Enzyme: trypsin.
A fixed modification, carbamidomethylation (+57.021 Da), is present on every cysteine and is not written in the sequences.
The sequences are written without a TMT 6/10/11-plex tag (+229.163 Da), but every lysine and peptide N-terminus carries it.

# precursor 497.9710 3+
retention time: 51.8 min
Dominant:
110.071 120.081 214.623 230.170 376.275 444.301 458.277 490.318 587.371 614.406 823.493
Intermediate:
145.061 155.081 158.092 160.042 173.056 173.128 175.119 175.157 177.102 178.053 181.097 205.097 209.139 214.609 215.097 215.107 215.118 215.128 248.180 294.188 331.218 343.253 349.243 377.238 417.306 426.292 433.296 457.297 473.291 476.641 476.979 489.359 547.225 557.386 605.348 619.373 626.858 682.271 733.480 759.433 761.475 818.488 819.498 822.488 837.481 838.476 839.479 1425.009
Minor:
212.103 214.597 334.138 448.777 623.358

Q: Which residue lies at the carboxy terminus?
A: Lysine, i.e. K.

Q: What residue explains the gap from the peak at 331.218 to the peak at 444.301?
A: The spacing comes out at 113.083. That corresponds to leucine or isoleucine (L/I), residue mass 113.084.

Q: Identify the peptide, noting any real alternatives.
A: TIIGFGSPNK (prob. 99%)

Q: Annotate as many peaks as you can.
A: 120.081 = immonium F; 230.170 = cleaved tag; 294.188 = y3^2; 331.218 = b1; 376.275 = y1; 426.292 = b2-18; 444.301 = b2; 473.291 = y2-17; 490.318 = y2; 557.386 = b3; 587.371 = y3; 614.406 = b4; 733.480 = a5; 761.475 = b5

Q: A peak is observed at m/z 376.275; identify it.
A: Peak m/z 376.275 -> y1: the last residue (K), charge 1+.

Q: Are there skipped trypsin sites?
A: No, none.